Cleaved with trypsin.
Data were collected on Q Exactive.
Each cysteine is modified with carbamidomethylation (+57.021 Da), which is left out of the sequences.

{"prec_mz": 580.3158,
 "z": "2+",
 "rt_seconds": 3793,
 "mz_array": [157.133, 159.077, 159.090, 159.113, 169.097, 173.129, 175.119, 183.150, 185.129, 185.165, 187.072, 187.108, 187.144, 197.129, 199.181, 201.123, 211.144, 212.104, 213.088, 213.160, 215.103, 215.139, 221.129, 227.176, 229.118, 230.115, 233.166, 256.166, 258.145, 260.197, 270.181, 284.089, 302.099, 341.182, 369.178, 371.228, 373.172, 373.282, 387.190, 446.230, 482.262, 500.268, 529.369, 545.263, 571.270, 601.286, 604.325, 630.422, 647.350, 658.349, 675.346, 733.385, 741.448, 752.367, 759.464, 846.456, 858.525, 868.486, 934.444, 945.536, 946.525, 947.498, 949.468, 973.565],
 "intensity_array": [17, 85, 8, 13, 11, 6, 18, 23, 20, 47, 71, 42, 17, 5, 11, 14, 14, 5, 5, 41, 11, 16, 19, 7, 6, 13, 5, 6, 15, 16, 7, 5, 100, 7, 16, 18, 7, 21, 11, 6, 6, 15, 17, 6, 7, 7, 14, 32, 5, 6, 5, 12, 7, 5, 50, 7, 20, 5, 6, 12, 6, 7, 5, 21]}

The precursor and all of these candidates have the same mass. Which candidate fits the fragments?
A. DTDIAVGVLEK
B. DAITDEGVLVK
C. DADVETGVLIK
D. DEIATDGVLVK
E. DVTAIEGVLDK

Result: C, DADVETGVLIK. Tally of matched b and y ions: 0 for A, 2 for B, 9 for C, 0 for D and 4 for E.

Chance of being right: 99%
Annotation:
| m/z | ion |
|---|---|
| 159.077 | a2 |
| 185.165 | internal-VL-CO |
| 187.072 | b2 |
| 187.108 | internal-DV-CO |
| 199.181 | internal-LI-CO |
| 201.123 | internal-VE-CO |
| 213.160 | internal-VL |
| 215.103 | internal-DV |
| 227.176 | internal-LI |
| 229.118 | internal-VE |
| 258.145 | internal-TGV |
| 260.197 | y2 |
| 270.181 | internal-GVL |
| 284.089 | b3-H2O |
| 302.099 | b3 |
| 371.228 | y7-H2O++ |
| 373.282 | y3 |
| 387.190 | internal-VETG |
| 529.369 | y5 |
| 630.422 | y6 |
| 741.448 | y7-H2O |
| 759.464 | y7 |
| 858.525 | y8 |
| 973.565 | y9 |